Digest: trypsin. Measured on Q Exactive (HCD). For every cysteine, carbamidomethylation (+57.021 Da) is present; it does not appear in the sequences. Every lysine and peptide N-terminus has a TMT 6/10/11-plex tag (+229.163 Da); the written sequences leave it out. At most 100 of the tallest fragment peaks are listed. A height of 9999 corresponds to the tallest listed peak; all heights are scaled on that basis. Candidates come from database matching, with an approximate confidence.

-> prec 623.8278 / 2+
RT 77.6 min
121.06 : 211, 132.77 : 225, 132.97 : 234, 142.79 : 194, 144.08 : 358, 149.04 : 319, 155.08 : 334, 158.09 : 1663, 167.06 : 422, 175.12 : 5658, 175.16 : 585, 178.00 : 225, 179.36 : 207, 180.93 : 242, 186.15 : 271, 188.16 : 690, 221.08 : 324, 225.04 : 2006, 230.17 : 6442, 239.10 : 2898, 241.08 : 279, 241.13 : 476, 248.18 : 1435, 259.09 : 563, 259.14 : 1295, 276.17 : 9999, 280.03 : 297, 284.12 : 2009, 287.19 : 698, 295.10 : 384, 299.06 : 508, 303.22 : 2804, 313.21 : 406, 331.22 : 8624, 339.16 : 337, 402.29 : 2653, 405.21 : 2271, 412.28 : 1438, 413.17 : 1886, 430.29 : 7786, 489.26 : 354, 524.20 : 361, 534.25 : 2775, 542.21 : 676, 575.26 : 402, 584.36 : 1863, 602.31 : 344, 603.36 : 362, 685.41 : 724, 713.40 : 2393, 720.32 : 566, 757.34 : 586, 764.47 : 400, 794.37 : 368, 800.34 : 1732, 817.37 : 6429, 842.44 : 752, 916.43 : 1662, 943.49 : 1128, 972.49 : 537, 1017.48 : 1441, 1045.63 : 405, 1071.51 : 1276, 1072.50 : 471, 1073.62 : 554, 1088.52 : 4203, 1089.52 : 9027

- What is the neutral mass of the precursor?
  The calculation (m/z − 1.00728) × 2 returns 1245.641 Da.

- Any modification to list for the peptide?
  No modifications to list.

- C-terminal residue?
  R = arginine.

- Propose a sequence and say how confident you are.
  1) TVPGEEETR | near certain

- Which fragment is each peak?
  175.12 y1, 276.17 y2, 405.21 y3, 534.25 y4, 720.32 y6, 817.37 y7, 916.43 y8, 331.22 b1, 430.29 b2, 584.36 b4, 713.40 b5, 842.44 b6, 158.09 y1-NH3, 259.14 y2-NH3, 800.34 y7-NH3, 412.28 b2-H2O, 303.22 a1, 402.29 a2, 685.41 a5, 155.08 int PG, 241.08 int EE-H2O, 259.09 int EE, 284.12 int PGE, 413.17 int PGEE, 542.21 int PGEEE, 230.17 tag ion

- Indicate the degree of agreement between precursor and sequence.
  By calculation the m/z is 623.8275, which means an error of +0.5 ppm.

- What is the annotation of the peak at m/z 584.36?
  That peak, m/z 584.36, is b4: the first 4 residues (TVPG), charge 1+.

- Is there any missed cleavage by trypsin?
  No missed sites.